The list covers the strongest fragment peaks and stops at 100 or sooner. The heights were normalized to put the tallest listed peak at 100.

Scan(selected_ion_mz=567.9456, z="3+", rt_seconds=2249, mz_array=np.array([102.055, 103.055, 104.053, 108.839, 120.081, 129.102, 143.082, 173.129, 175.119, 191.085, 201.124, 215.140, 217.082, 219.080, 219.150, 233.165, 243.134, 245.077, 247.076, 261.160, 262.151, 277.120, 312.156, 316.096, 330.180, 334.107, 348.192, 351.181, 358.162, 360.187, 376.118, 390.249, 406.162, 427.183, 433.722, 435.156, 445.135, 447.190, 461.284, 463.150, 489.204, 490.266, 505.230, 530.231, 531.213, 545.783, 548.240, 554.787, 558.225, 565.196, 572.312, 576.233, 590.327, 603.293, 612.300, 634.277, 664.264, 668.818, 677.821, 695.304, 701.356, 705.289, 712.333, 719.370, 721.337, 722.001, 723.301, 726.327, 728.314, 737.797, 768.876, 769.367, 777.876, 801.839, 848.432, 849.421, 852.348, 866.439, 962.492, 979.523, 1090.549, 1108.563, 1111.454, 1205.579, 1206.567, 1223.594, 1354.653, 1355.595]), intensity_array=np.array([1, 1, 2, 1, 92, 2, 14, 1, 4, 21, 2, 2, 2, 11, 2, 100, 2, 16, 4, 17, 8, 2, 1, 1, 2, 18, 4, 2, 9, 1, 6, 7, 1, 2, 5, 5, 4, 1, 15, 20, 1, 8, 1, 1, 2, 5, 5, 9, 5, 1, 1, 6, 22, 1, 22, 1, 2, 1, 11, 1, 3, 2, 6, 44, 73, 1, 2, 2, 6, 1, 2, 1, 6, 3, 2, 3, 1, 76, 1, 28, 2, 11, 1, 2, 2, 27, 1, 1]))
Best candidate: FISMDELFEEAKSR, high, 99%
Modified residues: none
Elemental formula: C75H116N18O25S
Calculated mass: 1700.8080 Da
Explained intensity: 91%
Bond coverage: 13 of 13
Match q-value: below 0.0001
Protein match: Arginine--tRNA ligase (argS, Q6LYG5)
Location: 378-391
Protein's organism: Methanococcus maripaludis
Measured neutral mass: 1700.815 Da
Residues whose order the peaks leave open: none
Peaks accounted for:
y(1)	175.12
y(2)	262.15
y(3)	390.25
y(4)	461.28
y(5)	590.33
y(6)	719.37
y(6) 2+	360.19
y(7)	866.44
y(7) 2+	433.72
y(8)	979.52
y(8) 2+	490.27
y(9)	1108.56
y(9) 2+	554.79
y(10)	1223.59
y(10) 2+	612.30
y(11) 2+	677.82
y(12) 2+	721.34
y(13) 2+	777.88
b(2)	261.16
b(3)	348.19
b(6)	723.30
y(5)-H2O	572.31
y(6)-H2O	701.36
y(6)-H2O 2+	351.18
y(7)-H2O	848.43
y(8)-NH3	962.49
y(9)-H2O	1090.55
y(9)-H2O 2+	545.78
y(10)-H2O	1205.58
y(10)-NH3	1206.57
y(10)-H2O 2+	603.29
y(11)-H2O 2+	668.82
y(13)-H2O 2+	768.88
y(13)-NH3 2+	769.37
b(3)-H2O	330.18
b(6)-H2O	705.29
b(12)-NH3 2+	712.33
a(2)	233.17
a(6)	695.30
int. IS-CO	173.13
int. SM-CO	191.09
int. IS	201.12
int. EL-CO	215.14
int. DE-CO	217.08
int. SM	219.08
int. EL	243.13
int. DE	245.08
int. MD	247.08
int. FE	277.12
int. SMD-H2O	316.10
int. SMD	334.11
int. DEL	358.16
int. MDE	376.12
int. FEE	406.16
int. ISMD	447.19
int. SMDE	463.15
int. MDEL	489.20
int. DELF	505.23
imm. E	102.06
imm. M	104.05
imm. F	120.08

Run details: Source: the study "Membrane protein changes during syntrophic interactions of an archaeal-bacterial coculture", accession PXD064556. Species in the dataset: Nitratidesulfovibrio vulgaris str. Hildenborough and Methanococcus maripaludis S2. Recorded for this sample: treatment: monoculture; material: whole cells; medium: CCMA medium, anaerobic, 37 °C; time: stationary phase. The proteins had been digested by trypsin. Mass spectrometer Orbitrap Exploris 480, fragmentation HCD.